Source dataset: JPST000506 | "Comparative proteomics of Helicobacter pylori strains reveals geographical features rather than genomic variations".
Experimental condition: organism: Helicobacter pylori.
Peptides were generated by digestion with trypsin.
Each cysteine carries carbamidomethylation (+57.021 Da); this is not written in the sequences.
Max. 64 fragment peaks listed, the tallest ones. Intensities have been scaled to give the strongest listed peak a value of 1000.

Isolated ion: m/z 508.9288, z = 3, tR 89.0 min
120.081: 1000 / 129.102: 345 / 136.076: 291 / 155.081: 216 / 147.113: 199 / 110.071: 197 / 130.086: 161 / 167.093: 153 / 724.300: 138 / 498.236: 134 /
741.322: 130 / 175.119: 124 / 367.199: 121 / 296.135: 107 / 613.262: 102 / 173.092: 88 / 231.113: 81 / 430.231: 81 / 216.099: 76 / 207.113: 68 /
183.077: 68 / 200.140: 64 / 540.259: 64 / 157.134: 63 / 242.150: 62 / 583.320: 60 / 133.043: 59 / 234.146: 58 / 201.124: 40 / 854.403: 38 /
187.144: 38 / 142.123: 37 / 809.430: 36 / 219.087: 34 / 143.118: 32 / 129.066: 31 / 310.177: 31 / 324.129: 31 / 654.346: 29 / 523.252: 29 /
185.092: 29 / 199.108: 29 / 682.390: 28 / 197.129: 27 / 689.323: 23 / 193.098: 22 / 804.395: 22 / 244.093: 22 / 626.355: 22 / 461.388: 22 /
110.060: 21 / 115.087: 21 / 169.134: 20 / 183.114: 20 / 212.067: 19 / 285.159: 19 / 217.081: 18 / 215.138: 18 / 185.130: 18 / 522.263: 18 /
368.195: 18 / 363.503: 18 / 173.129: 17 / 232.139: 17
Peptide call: LTTNLGALQDMGYK (99%)
Mods: none
Theoretical neutral mass: 1523.7654 Da
Precursor error: -0.5 ppm
Backbone bonds with an ion: 9 of 13
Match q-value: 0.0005
Protein match: Phosphogluconate dehydratase (edd, P56111)
Location: 489-502
Observed mass: 1523.765 Da
Order not shown by the fragments: L1-T2, T3-N4, L5-A7
Ions assigned: 129.10 is y1-H2O+; 130.09 is y1-NH3+; 136.08 is imm. Y; 147.11 is y1+; 187.14 is a2+; 197.13 is b2-H2O+; 215.14 is b2+; 242.15 is internal LGA; 310.18 is y2+; 367.20 is y3+; 430.23 is b4+; 498.24 is y4+; 613.26 is y5+; 654.35 is b7-NH3+; 724.30 is y6-NH3+; 741.32 is y6+; 854.40 is y7+